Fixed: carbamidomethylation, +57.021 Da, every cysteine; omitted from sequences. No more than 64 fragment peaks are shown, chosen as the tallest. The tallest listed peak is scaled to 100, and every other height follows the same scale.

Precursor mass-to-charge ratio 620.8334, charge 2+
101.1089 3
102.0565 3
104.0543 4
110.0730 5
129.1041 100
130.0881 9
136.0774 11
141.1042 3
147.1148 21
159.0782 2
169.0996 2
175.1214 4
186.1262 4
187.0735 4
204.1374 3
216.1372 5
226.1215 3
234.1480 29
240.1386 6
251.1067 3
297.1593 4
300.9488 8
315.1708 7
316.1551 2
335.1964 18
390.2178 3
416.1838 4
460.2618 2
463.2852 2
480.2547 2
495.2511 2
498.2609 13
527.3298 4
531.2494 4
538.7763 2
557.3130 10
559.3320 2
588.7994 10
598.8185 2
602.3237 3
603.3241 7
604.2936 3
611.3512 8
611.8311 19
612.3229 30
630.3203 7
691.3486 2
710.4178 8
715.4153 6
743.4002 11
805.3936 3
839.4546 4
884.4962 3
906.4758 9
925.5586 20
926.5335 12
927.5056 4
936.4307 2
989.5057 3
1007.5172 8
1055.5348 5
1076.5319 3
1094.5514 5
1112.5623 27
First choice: KGESEVLYTSK [0.99]
Modifications: none | Formula: C54H89N13O20 | Theoretical neutral mass: 1239.6347 Da | Share of listed intensity explained: 74% | Bond coverage: 10 of 10 | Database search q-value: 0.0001 | Protein: DUF916 and DUF3324 domain-containing protein (RAK27_13210, A0AAW9K4E7) | Residues: 233-243
Fragment assignments:
101.1089 3 (a1)
102.0565 3 (imm E)
104.0543 4 (?)
110.0730 5 (?)
129.1041 100 (y1-H2O)
130.0881 9 (y1-NH3)
136.0774 11 (imm Y)
141.1042 3 (?)
147.1148 21 (y1)
159.0782 2 (internal-GE-CO)
169.0996 2 (b2-NH3)
175.1214 4 (?)
186.1262 4 (b2)
187.0735 4 (internal-GE)
204.1374 3 (?)
216.1372 5 (y2-H2O)
226.1215 3 (?)
234.1480 29 (y2)
240.1386 6 (?)
251.1067 3 (?)
297.1593 4 (b3-H2O)
300.9488 8 (?)
315.1708 7 (b3)
316.1551 2 (internal-SEV)
335.1964 18 (y3)
390.2178 3 (?)
416.1838 4 (?)
460.2618 2 (?)
463.2852 2 (?)
480.2547 2 (y4-H2O)
495.2511 2 (?)
498.2609 13 (y4)
527.3298 4 (?)
531.2494 4 (b5)
538.7763 2 (b10-H2O++)
557.3130 10 (?)
559.3320 2 (?)
588.7994 10 (?)
598.8185 2 (?)
602.3237 3 (a6)
603.3241 7 (?)
604.2936 3 (?)
611.3512 8 (y5)
611.8311 19 (precursor-H2O++)
612.3229 30 (precursor-NH3++)
630.3203 7 (b6)
691.3486 2 (?)
710.4178 8 (y6)
715.4153 6 (?)
743.4002 11 (b7)
805.3936 3 (?)
839.4546 4 (y7)
884.4962 3 (?)
906.4758 9 (b8)
925.5586 20 (?)
926.5335 12 (?)
927.5056 4 (?)
936.4307 2 (?)
989.5057 3 (b9-H2O)
1007.5172 8 (b9)
1055.5348 5 (y9)
1076.5319 3 (b10-H2O)
1094.5514 5 (b10)
1112.5623 27 (y10)

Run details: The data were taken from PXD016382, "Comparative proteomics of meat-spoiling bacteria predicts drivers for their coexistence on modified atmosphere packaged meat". Recorded for this sample: material: bacterial cells; medium: meat simulation medium; time: exponential growth phase. The proteins underwent trypsin digestion. The instrument was Q Exactive HF-X, and the fragmentation method was HCD.